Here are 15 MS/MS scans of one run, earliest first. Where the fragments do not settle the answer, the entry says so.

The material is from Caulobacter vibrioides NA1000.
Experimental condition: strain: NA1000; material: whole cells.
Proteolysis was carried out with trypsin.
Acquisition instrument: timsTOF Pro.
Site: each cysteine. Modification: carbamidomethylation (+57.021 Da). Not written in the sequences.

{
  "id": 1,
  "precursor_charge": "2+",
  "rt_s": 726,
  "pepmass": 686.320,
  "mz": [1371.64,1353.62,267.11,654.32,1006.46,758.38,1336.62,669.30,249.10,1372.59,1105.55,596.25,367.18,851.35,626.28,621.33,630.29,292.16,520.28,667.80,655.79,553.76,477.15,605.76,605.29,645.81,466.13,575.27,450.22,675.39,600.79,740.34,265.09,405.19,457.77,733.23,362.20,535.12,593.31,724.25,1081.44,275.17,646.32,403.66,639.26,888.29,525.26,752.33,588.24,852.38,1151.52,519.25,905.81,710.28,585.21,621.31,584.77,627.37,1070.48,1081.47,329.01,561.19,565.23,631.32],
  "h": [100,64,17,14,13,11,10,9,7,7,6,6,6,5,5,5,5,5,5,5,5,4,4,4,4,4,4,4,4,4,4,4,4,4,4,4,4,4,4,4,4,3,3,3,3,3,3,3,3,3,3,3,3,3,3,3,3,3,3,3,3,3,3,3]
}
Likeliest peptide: EHVTM[+15.9949]HTGTASGK
Probability: 0.99
Bond coverage: 7 of 12 | Order not shown by the fragments: E1-H2, T4-M5, G8-T9, S11-K13
Fragment ions: prec at 1371.64; b2 at 267.11; prec-CH4SO++ at 654.32; y10 at 1006.46; y8 at 758.38; b2-H2O at 249.10; b5-H2O at 596.25; y7 at 621.33; y6 at 520.28; y4 at 362.20; b7 at 852.38; b10 at 1081.47

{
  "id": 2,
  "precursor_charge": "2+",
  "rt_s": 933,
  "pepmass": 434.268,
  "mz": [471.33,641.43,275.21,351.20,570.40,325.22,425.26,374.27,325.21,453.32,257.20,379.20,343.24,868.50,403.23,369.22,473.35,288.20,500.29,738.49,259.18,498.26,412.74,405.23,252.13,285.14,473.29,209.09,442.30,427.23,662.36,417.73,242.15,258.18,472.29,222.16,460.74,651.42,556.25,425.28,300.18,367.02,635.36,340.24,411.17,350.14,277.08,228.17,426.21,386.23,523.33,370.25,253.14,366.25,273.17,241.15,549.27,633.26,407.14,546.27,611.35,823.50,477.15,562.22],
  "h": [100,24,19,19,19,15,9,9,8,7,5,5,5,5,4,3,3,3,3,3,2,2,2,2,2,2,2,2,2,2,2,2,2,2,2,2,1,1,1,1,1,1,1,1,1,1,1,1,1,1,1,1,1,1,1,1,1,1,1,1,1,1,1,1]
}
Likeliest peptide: EPAVPVKK
Probability: 0.99
Bond coverage: 6 of 7 | Order not shown by the fragments: none
Fragment ions: y4 at 471.33; y6 at 641.43; y2 at 275.21; y5 at 570.40; PVK internal at 325.22; prec-H2O++ at 425.26; y3 at 374.27; y4-H2O at 453.32; y2-H2O at 257.20; b4-H2O at 379.20; y7 at 738.49; b2-H2O at 209.09; y2-NH3 at 258.18; VK internal at 228.17

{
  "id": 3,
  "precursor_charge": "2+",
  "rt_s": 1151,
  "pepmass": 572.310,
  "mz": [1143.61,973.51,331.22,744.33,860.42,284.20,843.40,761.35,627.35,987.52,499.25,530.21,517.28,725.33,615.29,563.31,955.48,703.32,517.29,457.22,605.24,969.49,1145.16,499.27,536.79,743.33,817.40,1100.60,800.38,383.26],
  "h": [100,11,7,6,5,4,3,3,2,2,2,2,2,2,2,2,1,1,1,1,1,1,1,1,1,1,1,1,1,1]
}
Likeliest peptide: AVLVEDADRR
Probability: 0.99
Bond coverage: 7 of 9 | Order not shown by the fragments: E5-D6, A7-D8
Fragment ions: prec at 1143.61; y8 at 973.51; y2 at 331.22; y6-NH3 at 744.33; y7 at 860.42; b3 at 284.20; y7-NH3 at 843.40; y6 at 761.35; b6 at 627.35; y4 at 517.28; y5-NH3 at 615.29; prec-H2O++ at 563.31; y8-H2O at 955.48; b9 at 969.49; y4-H2O at 499.27; y9++ at 536.79; y6-H2O at 743.33; b4 at 383.26

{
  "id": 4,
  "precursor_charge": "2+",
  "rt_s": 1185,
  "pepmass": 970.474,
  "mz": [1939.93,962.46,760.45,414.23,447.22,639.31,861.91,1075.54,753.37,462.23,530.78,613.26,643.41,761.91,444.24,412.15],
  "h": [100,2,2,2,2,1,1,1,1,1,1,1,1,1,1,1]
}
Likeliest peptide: AFKDGLKDESSSEVADNK
Probability: 0.60
Fragment ions: prec at 1939.93; b7 at 760.45; y4 at 447.22; b4 at 462.23

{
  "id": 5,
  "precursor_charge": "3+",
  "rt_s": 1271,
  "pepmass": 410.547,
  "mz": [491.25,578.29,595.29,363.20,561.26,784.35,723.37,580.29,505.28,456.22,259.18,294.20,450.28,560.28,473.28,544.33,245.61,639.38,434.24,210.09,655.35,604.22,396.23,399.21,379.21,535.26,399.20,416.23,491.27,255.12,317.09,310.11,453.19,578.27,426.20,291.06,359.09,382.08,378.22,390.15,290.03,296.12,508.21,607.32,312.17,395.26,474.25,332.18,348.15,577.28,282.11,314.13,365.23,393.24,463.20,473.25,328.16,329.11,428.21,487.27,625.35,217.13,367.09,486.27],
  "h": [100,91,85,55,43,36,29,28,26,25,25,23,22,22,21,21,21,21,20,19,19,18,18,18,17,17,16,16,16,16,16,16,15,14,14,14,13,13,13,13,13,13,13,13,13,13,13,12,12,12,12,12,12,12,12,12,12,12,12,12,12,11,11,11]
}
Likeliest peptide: KAFASFSQTSR
Probability: 0.90
Bond coverage: 4 of 10 | Order not shown by the fragments: K1-S5, T9-R11
Fragment ions: y4 at 491.25; y5 at 578.29; y3 at 363.20; y5-NH3 at 561.26; b5 at 505.28; y5-H2O at 560.28; y4-H2O at 473.25; b5-H2O at 487.27

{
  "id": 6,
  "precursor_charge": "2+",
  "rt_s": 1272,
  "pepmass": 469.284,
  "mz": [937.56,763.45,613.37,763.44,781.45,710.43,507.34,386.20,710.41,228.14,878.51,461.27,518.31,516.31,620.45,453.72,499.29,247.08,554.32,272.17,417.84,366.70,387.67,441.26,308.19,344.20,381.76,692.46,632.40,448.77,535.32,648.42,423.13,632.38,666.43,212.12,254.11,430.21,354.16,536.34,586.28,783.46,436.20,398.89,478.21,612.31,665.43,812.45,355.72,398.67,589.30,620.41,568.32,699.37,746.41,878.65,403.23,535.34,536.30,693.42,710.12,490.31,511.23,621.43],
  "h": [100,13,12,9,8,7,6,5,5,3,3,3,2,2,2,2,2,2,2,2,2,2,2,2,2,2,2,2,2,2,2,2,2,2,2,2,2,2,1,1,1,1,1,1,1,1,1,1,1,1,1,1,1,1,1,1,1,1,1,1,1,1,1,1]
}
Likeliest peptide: RAPPILDR
Probability: 0.99
Bond coverage: 7 of 7 | Order not shown by the fragments: none
Fragment ions: prec at 937.56; b7 at 763.45; y5 at 613.37; y7 at 781.45; y6 at 710.43; a5 at 507.34; y3-NH3 at 386.20; b2 at 228.14; b5-NH3 at 518.31; y4 at 516.31; y4-NH3 at 499.29; b6 at 648.42; y6++ at 355.72; b7-NH3 at 746.41; y3 at 403.23; b5 at 535.34

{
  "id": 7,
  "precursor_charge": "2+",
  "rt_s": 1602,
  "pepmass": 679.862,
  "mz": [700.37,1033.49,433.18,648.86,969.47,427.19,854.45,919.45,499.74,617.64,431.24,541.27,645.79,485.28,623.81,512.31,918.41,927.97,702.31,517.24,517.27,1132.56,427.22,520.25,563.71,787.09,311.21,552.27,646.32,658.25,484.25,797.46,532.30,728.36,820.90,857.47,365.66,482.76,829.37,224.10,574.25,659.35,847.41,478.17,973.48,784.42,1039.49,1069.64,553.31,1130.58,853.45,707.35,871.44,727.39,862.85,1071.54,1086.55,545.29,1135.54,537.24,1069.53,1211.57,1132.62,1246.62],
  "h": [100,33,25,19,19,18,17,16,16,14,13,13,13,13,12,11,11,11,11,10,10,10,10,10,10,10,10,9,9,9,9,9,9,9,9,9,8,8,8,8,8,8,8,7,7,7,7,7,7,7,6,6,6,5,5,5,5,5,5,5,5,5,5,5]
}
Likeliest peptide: LIVDAM[+15.9949]PATAQGR
Probability: 0.90
Bond coverage: 5 of 12 | Order not shown by the fragments: D4-A5, P7-T9, A10-R13
Fragment ions: y7 at 700.37; y10 at 1033.49; VDAM[+15.9949] internal at 433.18; y10-CH4SO at 969.47; y9-CH4SO at 854.45; y4 at 431.24; b5 at 512.31; y10++ at 517.24; y11 at 1132.56; b6 at 659.35; y8 at 847.41

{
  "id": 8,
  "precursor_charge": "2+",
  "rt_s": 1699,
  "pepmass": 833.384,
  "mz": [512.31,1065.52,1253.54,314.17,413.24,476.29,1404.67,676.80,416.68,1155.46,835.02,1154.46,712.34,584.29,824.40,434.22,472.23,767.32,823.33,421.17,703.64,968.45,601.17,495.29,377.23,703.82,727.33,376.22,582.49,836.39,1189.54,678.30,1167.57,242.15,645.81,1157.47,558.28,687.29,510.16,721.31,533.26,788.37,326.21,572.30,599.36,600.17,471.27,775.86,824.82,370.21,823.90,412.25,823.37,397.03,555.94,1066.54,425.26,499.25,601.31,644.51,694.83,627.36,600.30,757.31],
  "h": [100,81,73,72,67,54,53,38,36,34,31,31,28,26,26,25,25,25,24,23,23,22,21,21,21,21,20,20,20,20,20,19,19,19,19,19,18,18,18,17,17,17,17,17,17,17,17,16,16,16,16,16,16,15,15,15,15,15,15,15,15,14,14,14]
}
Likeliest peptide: DVVVVGGGDTAM[+15.9949]DCVR
Probability: 0.90
Bond coverage: 6 of 15 | Order not shown by the fragments: G6-T10, A11-D13, C14-R16
Fragment ions: b5 at 512.31; y12 at 1253.54; b3 at 314.17; b4 at 413.24; y13++ at 676.80; y11 iso1 at 1155.46; y11 at 1154.46; y3 at 434.22; y6 at 767.32; y15++ at 775.86

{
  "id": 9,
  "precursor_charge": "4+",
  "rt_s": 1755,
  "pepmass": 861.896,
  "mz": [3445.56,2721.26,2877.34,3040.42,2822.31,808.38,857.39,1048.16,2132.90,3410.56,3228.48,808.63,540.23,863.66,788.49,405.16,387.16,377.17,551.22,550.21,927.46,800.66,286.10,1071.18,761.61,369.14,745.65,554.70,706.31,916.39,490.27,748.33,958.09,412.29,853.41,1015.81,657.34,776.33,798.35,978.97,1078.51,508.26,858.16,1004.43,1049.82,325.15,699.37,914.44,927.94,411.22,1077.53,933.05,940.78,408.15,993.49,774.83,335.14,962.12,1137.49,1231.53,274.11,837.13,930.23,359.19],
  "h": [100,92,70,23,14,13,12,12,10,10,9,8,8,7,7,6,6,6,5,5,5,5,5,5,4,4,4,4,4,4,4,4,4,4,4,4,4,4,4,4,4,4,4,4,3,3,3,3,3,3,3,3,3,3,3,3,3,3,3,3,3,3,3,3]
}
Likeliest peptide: TDSTYGVPGHAHEHEGEAEAGHEEESAVTIGLK
Probability: 0.90
Bond coverage: 7 of 32 | Order not shown by the fragments: T1-D2, S3-T4, P8-G21, H22-E25, S26-K33
Fragment ions: y26 at 2721.26; y28 at 2877.34; y29 at 3040.42; prec-H2O++++ at 857.39; b21 at 2132.90; y31 at 3228.48; y8 at 788.49; b4 at 405.16; a4 at 377.17; b5-H2O at 550.21; b3-H2O at 286.10; b7-H2O at 706.31; y4-H2O at 412.29; y27+++ at 940.78

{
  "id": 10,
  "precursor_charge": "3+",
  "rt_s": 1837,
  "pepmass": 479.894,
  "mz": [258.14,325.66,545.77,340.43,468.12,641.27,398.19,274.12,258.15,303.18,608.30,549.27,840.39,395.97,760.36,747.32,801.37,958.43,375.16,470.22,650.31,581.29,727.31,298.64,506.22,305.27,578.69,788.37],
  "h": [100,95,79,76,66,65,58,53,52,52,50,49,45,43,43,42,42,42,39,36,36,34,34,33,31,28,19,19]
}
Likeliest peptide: YKEYGFTSWEK
Probability: 0.60
Fragment ions: y5++ at 325.66; y2-H2O at 258.15; y4 at 549.27; a6 at 760.36; b8-H2O at 958.43; y5 at 650.31; b6 at 788.37

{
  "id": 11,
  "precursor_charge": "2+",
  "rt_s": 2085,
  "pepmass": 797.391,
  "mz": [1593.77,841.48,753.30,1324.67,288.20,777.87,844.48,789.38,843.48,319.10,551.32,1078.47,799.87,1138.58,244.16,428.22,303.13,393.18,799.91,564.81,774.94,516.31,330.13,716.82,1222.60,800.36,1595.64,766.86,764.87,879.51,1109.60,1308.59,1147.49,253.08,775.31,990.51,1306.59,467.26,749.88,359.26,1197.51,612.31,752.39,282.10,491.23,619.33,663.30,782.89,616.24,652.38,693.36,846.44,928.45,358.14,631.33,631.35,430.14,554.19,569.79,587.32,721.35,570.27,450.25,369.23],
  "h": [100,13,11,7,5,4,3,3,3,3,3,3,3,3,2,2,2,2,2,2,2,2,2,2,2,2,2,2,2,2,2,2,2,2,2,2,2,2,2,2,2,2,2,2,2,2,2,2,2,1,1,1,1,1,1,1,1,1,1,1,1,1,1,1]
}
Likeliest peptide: GPDSVCHPLDLDLR
Probability: 0.99
Bond coverage: 8 of 13 | Order not shown by the fragments: G1-D3, P8-L9, L11-D12, L13-R14
Fragment ions: prec at 1593.77; y7 at 841.48; b7 at 753.30; y11 at 1324.67; y2 at 288.20; b10 at 1078.47; y9 at 1138.58; y4 at 516.31; b12 at 1306.59; y10++ at 619.33; b6 at 616.24; y5 at 631.33; y9++ at 569.79

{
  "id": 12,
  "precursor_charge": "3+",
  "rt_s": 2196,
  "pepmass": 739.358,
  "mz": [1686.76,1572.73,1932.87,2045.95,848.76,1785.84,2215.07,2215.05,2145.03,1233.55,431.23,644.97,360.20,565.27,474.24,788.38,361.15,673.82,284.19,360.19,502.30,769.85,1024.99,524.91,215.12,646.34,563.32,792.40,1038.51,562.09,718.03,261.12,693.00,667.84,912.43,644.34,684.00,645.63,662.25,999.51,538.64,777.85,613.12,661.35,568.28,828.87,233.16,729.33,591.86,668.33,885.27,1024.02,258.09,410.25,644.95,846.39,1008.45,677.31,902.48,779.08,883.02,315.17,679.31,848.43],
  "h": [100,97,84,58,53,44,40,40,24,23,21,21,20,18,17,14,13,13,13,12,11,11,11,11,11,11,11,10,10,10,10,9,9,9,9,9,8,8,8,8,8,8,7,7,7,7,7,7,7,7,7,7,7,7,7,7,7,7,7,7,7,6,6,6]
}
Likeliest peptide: AVLM[+15.9949]VNPEICSGHLNFQDR
Probability: 0.99
Bond coverage: 11 of 18 | Order not shown by the fragments: P7-E8, C10-H13, F16-R19
Fragment ions: y14 at 1686.76; y13 at 1572.73; y16 at 1932.87; y17 at 2045.95; y15 at 1785.84; y18 at 2145.03; y10 at 1233.55; b4 at 431.23; VLM[+15.9949] internal at 360.20; y4 at 565.27; LM[+15.9949]VN internal at 474.24; M[+15.9949]VN internal at 361.15; y11++ at 673.82; b3 at 284.19; y6 at 792.40; prec-CH4SO+++ at 718.03; y7-NH3 at 912.43; b6 at 644.34; y13-H2O++ at 777.85; y12-H2O++ at 729.33; y5 at 679.31

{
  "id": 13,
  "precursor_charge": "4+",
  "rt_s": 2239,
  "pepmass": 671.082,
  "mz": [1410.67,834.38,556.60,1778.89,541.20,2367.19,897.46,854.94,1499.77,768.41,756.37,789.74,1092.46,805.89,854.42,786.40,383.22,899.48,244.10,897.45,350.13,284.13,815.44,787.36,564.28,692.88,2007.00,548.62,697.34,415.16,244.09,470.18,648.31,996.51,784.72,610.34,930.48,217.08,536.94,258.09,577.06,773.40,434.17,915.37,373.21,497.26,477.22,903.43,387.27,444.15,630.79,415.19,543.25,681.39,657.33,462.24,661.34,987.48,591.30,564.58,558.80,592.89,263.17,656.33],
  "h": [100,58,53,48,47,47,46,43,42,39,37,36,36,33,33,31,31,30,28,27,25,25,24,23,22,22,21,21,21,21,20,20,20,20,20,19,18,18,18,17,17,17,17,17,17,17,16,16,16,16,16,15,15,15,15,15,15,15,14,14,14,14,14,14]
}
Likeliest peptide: ADGAPTYNLAVVVDDHDM[+15.9949]GVTHVIR
Probability: 0.90
Bond coverage: 8 of 24 | Order not shown by the fragments: A1-G3, P5-L9, D15-H22, V23-R25
Fragment ions: y12 at 1410.67; y16 at 1778.89; y21 at 2367.19; y21+++ at 789.74; y15++ at 854.42; b3 at 244.10; y11++ at 648.31; y14+++ at 536.94; b9 at 903.43; y3 at 387.27

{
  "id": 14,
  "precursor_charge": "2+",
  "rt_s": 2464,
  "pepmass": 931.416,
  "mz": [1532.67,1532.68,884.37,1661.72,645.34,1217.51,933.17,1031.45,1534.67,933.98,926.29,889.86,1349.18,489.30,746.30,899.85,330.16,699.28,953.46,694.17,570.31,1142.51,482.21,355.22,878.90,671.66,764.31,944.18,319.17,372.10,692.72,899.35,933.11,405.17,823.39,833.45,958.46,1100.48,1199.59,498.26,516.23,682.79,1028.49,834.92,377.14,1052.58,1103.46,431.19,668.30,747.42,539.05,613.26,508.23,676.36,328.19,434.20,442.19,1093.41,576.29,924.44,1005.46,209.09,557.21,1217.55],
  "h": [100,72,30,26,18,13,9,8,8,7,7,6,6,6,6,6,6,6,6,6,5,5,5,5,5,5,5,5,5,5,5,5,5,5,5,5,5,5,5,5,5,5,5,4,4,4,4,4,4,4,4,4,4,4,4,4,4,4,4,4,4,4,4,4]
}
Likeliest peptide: SLEPAFDAFSEAYDSGR
Probability: 0.99
Bond coverage: 9 of 16 | Order not shown by the fragments: S1-L2, P4-A5, D7-A8, S10-E11, A12-Y13, S15-R17
Fragment ions: y14 at 1532.67; y8 at 884.37; y15 at 1661.72; b6 at 645.34; y11 at 1217.51; y9 at 1031.45; y16-H2O++ at 878.90; y3 at 319.17; b5 at 498.26; y9++ at 516.23; y12++ at 682.79; PAFD internal at 431.19; y6 at 668.30; y4 at 434.20

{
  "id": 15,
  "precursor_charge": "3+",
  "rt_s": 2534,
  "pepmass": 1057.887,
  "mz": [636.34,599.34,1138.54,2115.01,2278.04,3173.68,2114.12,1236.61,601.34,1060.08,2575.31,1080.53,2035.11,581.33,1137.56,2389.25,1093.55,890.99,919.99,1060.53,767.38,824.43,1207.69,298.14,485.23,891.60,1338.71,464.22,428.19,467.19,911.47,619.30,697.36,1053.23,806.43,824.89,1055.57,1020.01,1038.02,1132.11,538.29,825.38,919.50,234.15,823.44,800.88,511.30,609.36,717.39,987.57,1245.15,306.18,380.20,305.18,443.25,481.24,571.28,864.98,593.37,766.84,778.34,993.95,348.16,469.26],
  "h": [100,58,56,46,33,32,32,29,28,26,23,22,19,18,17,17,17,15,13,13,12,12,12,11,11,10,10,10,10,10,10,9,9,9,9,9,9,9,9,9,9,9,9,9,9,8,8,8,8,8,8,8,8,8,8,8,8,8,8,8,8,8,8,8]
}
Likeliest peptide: TLLEAAPSPGAVVNTSSIAGVVGNGSSVPYAASK
Probability: 0.60
Fragment ions: y6 at 636.34; b6 at 599.34; y13 at 1236.61; y11 at 1080.53; b22 at 2035.11; b6-H2O at 581.33; y12 at 1137.56; y26 at 2389.25; y6-NH3 at 619.30; b10-H2O at 919.50; y2 at 234.15; y18-H2O++ at 823.44; y7-H2O at 717.39; y3 at 305.18